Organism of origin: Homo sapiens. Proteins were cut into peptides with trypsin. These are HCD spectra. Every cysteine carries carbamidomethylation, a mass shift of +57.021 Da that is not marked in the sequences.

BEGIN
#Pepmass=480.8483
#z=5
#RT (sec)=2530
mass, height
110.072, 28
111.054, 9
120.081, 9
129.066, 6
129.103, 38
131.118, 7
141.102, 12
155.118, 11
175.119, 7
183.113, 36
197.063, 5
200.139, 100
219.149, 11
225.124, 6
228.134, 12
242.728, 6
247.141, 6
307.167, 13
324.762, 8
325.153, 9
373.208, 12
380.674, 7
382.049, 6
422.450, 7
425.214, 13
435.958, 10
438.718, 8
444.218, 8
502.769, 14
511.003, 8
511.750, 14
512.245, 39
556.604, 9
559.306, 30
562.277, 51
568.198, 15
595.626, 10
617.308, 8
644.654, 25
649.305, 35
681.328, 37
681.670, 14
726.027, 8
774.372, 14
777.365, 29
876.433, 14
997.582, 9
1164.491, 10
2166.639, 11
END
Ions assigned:
mz,ion
110.07,immonium H
120.08,immonium F
175.12,y1
200.14,a2
228.13,b2
325.15,y5++
373.21,y9+++
380.67,y6-NH3++
425.21,y3
438.72,y7++
502.77,y8++
512.25,y4
559.31,y9++
562.28,y14+++
649.31,y5
774.37,y13++
777.37,y6
876.43,y7
Plausible peptides:
1. NIIQFVHGEEDLKVQHSSYR via the M+1 peak (prob. 90%)
Chemical formula: C106H163N31O33 | Explained intensity: 53% | Backbone bonds with an ion: 11 of 19 | Protein match: Programmed cell death 1 ligand 1 (CD274, Q9NZQ7) | Location: 63-82 | Species: Homo sapiens | Precursor neutral mass: 2399.205 Da (M+1 peak)